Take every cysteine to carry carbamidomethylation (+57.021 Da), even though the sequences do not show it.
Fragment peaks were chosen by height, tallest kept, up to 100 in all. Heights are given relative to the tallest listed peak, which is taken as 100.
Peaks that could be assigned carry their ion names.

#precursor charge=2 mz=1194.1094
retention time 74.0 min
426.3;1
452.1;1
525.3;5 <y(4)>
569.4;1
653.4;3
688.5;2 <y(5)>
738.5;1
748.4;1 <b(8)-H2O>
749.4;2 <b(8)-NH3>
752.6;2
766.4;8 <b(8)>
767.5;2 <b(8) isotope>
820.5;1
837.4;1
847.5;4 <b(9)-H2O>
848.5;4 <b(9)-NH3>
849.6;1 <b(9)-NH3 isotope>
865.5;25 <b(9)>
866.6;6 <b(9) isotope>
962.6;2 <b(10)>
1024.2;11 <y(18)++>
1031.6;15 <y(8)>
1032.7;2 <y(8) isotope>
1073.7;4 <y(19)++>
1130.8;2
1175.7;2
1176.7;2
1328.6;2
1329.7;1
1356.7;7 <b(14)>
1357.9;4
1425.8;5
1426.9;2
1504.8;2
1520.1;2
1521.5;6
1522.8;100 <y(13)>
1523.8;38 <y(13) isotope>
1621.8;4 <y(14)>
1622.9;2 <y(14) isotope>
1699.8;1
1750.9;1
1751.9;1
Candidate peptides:
* GAIVPAQEVPPPTVPMDYSWAR[Label:13C(6)] | 99%
Modified residues: a heavy SILAC label on R22
Theoretical neutral mass: 2386.2087 Da
Cleavages seen: 8 of 21
Taxon: Mus musculus
Precursor neutral mass: 2386.204 Da
Order not shown by the fragments: G1-I3, P5-E8, P11-V14, P15-D17, S19-R22

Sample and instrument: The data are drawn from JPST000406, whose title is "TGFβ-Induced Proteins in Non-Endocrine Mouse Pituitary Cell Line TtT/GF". The sample under study is from Mus musculus. The sample: strain: TtT/GF; material: cultured cells; silac mix: vehicle (light) and SB431542 TGFβ receptor I inhibitor (heavy); fraction: fraction 4. The digest was prepared with trypsin. Recorded on LTQ Orbitrap. Expect fragment mass errors of up to 0.5 m/z.